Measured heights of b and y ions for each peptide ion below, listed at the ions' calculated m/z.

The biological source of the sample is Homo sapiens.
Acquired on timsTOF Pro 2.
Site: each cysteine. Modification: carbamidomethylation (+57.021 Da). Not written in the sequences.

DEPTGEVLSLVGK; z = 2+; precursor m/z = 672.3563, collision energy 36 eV
901.535 Th / 999 (y9)
616.403 Th / 932 (y6)
1099.636 Th / 792 (y11)
715.471 Th / 756 (y7)
303.203 Th / 652 (y3)
245.077 Th / 606 (b2)
503.319 Th / 487 (y5)
416.287 Th / 456 (y4)
841.394 Th / 440 (b8)
728.310 Th / 435 (b7)
443.177 Th / 414 (b4)
500.199 Th / 378 (b5)
342.130 Th / 342 (b3)
1041.510 Th / 326 (b10)
629.241 Th / 310 (b6)
1002.583 Th / 295 (y10)
928.426 Th / 274 (b9)
1228.678 Th / 259 (y12)
844.514 Th / 186 (y8)

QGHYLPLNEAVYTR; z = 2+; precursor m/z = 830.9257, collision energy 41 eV
486.210 Th / 999 (b4)
1062.558 Th / 363 (y9)
738.378 Th / 267 (y6)
599.294 Th / 64 (b5)
1175.642 Th / 57 (y10)

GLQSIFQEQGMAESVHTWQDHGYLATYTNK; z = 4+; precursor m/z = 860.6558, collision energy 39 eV
1205.548 Th / 999 (b21++)
646.356 Th / 486 (b6)
1205.050 Th / 410 (y21++)
299.171 Th / 404 (b3)
386.203 Th / 355 (b4)
1333.601 Th / 353 (y23++)
1269.079 Th / 333 (y22++)
697.352 Th / 313 (y6)
1010.979 Th / 301 (y17++)
849.400 Th / 295 (y14++)
705.836 Th / 293 (y12++)
499.287 Th / 280 (b5)
917.929 Th / 248 (y15++)
261.156 Th / 228 (y2)
973.499 Th / 224 (y8)
1234.058 Th / 220 (b22++)
774.414 Th / 210 (b7)
362.203 Th / 206 (y3)
584.293 Th / 192 (y10++)
810.436 Th / 190 (y7)
349.179 Th / 188 (y6++)
1030.520 Th / 188 (y9)
1111.019 Th / 186 (y19++)
641.807 Th / 184 (y11++)
1075.500 Th / 176 (y18++)
525.267 Th / 163 (y4)
1079.505 Th / 163 (b19++)
1410.665 Th / 163 (y12)
1031.516 Th / 161 (b9)
1471.164 Th / 159 (y25++)
1506.689 Th / 131 (b14)
626.314 Th / 125 (y5)
1176.539 Th / 123 (y20++)
1697.792 Th / 115 (y14)
967.463 Th / 113 (y16++)
1397.630 Th / 109 (y24++)
798.876 Th / 103 (y13++)
1088.537 Th / 97 (b10)
1015.475 Th / 83 (b18++)
1290.615 Th / 81 (b12)
1596.744 Th / 71 (y13)
903.457 Th / 69 (b8)
871.912 Th / 46 (b16++)
1282.606 Th / 42 (y11)
1167.579 Th / 40 (y10)

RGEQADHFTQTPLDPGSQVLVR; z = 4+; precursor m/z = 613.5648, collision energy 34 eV
855.505 Th / 999 (y8)
428.256 Th / 898 (y8++)
701.430 Th / 862 (y6)
471.215 Th / 767 (b8++)
970.532 Th / 708 (y9)
521.739 Th / 642 (b9++)
590.838 Th / 630 (y11++)
1042.470 Th / 600 (b9)
798.874 Th / 595 (b14++)
636.292 Th / 583 (b11++)
471.231 Th / 547 (b4)
486.340 Th / 482 (y4)
485.769 Th / 476 (y9++)
657.295 Th / 470 (b6)
758.452 Th / 464 (y7)
941.422 Th / 446 (b8)
741.360 Th / 416 (b13++)
585.768 Th / 387 (b10++)
387.271 Th / 380 (y3)
614.398 Th / 333 (y5)
542.268 Th / 327 (b5)
794.354 Th / 256 (b7)
1083.616 Th / 149 (y10)

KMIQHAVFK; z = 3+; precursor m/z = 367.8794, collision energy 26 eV
294.181 Th / 999 (y2)
319.676 Th / 771 (b5++)
421.748 Th / 692 (y7++)
842.488 Th / 692 (y7)
601.346 Th / 671 (y5)
709.381 Th / 614 (b6)
729.404 Th / 585 (y6)
464.287 Th / 571 (y4)
393.250 Th / 557 (y3)
501.285 Th / 500 (b4)
355.194 Th / 428 (b6++)
373.227 Th / 314 (b3)
808.450 Th / 293 (b7)
638.344 Th / 235 (b5)

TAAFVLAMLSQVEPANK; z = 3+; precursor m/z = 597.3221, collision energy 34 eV
429.246 Th / 999 (y4)
490.266 Th / 660 (b5)
558.288 Th / 635 (y5)
657.357 Th / 508 (y6)
1187.609 Th / 508 (y11)
872.447 Th / 347 (y8)
805.428 Th / 330 (b8)

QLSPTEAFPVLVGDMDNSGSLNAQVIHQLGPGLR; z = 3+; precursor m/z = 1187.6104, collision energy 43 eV
609.359 Th / 999 (y11++)
1344.200 Th / 950 (y26++)
644.878 Th / 801 (y12++)
1189.598 Th / 801 (y23++)
1246.140 Th / 781 (y24++)
1417.734 Th / 722 (y27++)
1295.674 Th / 663 (y25++)
1140.063 Th / 643 (y22++)
1454.753 Th / 208 (b14)
874.430 Th / 89 (b8)
1411.195 Th / 89 (b27++)

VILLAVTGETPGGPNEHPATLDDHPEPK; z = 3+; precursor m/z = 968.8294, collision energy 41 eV
1148.527 Th / 999 (y22++)
326.244 Th / 928 (b3)
1098.004 Th / 874 (y21++)
954.448 Th / 850 (y18++)
609.433 Th / 708 (b6)
905.921 Th / 606 (y17++)
610.301 Th / 559 (y11++)
710.481 Th / 505 (b7)
896.545 Th / 482 (b9)
837.374 Th / 470 (y7)
997.593 Th / 470 (b10)
1198.062 Th / 458 (y23++)
439.328 Th / 452 (b4)
607.320 Th / 446 (y5)
1233.580 Th / 446 (y24++)
1219.595 Th / 434 (y11)
510.365 Th / 428 (b5)
1290.122 Th / 399 (y25++)
1069.493 Th / 315 (y20++)
1051.505 Th / 256 (y9)
722.347 Th / 54 (y6)
1004.972 Th / 54 (y19++)

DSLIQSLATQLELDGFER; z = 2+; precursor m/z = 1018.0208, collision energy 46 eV
644.325 Th / 999 (b6)
1170.636 Th / 999 (b11)
203.066 Th / 759 (b2)
757.409 Th / 698 (b7)
316.150 Th / 530 (b3)
429.234 Th / 458 (b4)
1391.717 Th / 413 (y12)
736.362 Th / 385 (y6)
865.405 Th / 363 (y7)
978.489 Th / 352 (y8)
1106.548 Th / 346 (y9)
828.446 Th / 290 (b8)
508.251 Th / 279 (y4)
1207.595 Th / 273 (y10)
929.494 Th / 262 (b9)
1606.807 Th / 246 (y14)
557.293 Th / 234 (b5)
623.278 Th / 218 (y5)
1527.790 Th / 61 (b14)
1478.749 Th / 56 (y13)
1278.632 Th / 50 (y11)